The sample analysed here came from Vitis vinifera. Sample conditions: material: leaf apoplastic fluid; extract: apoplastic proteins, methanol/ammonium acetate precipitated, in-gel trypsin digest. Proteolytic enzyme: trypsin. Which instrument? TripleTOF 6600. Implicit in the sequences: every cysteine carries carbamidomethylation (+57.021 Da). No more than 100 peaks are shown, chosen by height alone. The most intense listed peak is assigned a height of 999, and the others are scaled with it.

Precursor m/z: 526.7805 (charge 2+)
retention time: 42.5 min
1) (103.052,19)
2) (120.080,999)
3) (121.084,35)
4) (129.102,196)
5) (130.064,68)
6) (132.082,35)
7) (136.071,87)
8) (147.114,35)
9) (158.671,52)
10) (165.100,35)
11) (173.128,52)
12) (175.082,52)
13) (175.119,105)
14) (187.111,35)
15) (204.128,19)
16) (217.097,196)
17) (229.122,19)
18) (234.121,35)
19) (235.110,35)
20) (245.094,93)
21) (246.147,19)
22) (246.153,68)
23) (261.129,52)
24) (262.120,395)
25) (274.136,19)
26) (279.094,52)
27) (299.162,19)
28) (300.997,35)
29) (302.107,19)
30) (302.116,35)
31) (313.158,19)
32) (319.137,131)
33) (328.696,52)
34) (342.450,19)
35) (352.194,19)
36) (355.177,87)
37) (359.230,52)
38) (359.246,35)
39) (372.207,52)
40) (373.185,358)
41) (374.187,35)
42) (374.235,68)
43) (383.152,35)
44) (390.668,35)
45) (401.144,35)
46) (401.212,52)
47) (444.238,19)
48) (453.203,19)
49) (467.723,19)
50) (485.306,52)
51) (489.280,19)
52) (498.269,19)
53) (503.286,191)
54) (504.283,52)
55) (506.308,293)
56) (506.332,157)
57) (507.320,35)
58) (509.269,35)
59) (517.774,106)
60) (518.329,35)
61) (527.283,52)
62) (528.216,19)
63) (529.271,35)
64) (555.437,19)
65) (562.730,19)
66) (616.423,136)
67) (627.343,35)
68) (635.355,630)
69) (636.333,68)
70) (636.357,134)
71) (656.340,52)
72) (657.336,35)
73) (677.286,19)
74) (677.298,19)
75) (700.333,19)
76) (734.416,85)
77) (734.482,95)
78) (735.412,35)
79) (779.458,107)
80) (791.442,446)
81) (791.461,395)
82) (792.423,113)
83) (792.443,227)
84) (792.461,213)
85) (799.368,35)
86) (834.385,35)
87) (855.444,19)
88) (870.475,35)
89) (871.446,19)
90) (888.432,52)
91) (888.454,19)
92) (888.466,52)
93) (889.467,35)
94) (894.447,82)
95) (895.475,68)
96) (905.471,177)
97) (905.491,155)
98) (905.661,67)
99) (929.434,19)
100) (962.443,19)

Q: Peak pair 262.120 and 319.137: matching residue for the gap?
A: A residue mass of 57.021, that of glycine (G), matches the observed gap of 57.017.

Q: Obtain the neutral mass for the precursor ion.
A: It comes to 1051.546 Da, via (m/z − 1.00728) × 2.

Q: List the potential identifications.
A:
#1 FNGVEFLAR	99%

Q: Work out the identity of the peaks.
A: immonium F (120.080) | immonium F M+1 (121.084) | y1 (175.119) | y2-NH3 (229.122) | a2 (234.121) | b2-NH3 (245.094) | y2 (246.153) | b2 (262.120) | b3-NH3 (302.116) | b3 (319.137) | y3 (359.246) | y8-H2O²⁺ (444.238) | y4-NH3 (489.280) | y4 (506.308) | y4 M+1 (507.320) | parent-H2O²⁺ (517.774) | y5 (635.355) | y5 M+1 (636.357) | b6-NH3 (677.298) | y6 (734.416) | y6 M+1 (735.412) | y7 (791.442) | y7 M+1 (792.443) | y8-NH3 (888.454) | y8 (905.491)

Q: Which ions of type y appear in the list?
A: y1, y2, y3, y4, y5, y6, y7 and y8.

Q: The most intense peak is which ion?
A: For m/z 120.080, the assignment is immonium F: the immonium ion of phenylalanine.